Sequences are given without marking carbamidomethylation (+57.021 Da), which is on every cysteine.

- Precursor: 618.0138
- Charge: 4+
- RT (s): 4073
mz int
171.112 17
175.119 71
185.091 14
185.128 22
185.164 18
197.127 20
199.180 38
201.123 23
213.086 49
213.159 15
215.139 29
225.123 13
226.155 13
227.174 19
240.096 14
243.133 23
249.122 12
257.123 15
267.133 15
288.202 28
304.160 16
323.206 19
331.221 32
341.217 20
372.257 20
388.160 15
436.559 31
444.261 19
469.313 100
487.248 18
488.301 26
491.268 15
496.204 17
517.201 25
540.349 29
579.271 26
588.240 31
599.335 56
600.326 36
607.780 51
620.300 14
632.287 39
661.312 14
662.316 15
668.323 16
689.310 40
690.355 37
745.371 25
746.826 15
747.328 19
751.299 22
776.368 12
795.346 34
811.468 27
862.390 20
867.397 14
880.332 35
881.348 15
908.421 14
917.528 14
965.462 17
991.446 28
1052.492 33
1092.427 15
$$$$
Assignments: 175.12 y1; 331.22 y2; 579.27 y10^2+; 607.78 y11^2+; 689.31 y12^2+; 746.83 y13^2+; 795.35 y14^2+; 388.16 b3; 517.20 b4; 588.24 b5; 751.30 b6; 880.33 b7; 1092.43 b9; 776.37 y6-17; 747.33 y13^2+ 13C
Top candidate: SYHEAYEPDYGGGYSPSYDRR
Chance of being right: 0.99
Next best: none
Elemental formula: C109H145N29O38
Precursor mass error: -1.8 ppm
Matched intensity: 28%
Bonds covered: 11 of 20
Species: Mus musculus

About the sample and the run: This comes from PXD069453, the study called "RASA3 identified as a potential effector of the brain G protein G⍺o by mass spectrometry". Sample organism: Mus musculus. Experimental condition: material: whole brain lysate immunoprecipitate; treatment: control IgG IP; extract: gel plug in-gel tryptic digest. The proteins had been digested by trypsin. Instrument: Q Exactive Plus.